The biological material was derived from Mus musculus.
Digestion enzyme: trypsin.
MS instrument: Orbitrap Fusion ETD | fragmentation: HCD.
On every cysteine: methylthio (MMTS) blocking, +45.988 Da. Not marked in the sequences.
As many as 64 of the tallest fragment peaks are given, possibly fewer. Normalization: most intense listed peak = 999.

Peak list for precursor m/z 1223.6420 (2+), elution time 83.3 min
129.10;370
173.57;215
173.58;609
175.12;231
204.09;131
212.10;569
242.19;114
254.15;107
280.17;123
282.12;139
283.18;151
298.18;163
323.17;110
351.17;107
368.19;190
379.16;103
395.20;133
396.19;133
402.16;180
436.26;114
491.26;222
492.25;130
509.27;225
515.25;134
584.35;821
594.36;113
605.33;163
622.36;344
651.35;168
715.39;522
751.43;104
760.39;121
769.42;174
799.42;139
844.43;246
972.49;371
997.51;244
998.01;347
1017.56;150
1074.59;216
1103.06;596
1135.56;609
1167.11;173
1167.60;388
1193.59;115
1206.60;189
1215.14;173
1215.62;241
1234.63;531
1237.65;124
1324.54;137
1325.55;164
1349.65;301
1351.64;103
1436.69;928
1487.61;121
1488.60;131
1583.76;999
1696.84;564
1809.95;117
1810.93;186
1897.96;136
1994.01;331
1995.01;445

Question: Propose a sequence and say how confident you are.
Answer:
- LKPNPSLLFSDVYQEMPAQLR [0.99]

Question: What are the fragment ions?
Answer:
mz,ion
175.12,y(1)
212.10,PN internal
242.19,b(2)
280.17,PSL-18 internal
298.18,PSL internal
396.19,PNPS internal
436.26,b(4)-17
509.27,PNPSL internal
584.35,y(5)
622.36,PNPSLL internal
715.39,y(6)
844.43,y(7)
972.49,y(8)
997.51,y(17)(2+)
998.01,y(17)(2+)+i
1103.06,y(19)(2+)
1135.56,y(9)
1167.11,y(20)(2+)
1167.60,y(20)(2+)+i
1215.14,p-17(2+)
1234.63,y(10)
1349.65,y(11)
1436.69,y(12)
1583.76,y(13)
1696.84,y(14)
1994.01,y(17)
1995.01,y(17)+i

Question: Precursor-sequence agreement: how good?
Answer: Calc. m/z 1223.6436, error -1.3 ppm.

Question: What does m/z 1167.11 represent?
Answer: You are looking at y(20)(2+) at m/z 1167.11, which corresponds to the last 20 residues (KPNPSLLFSDVYQEMPAQLR), charge 2+.

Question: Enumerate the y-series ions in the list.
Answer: y1, y5, y6, y7, y8, y9, y10, y11, y12, y13, y14, y17, y19 and y20.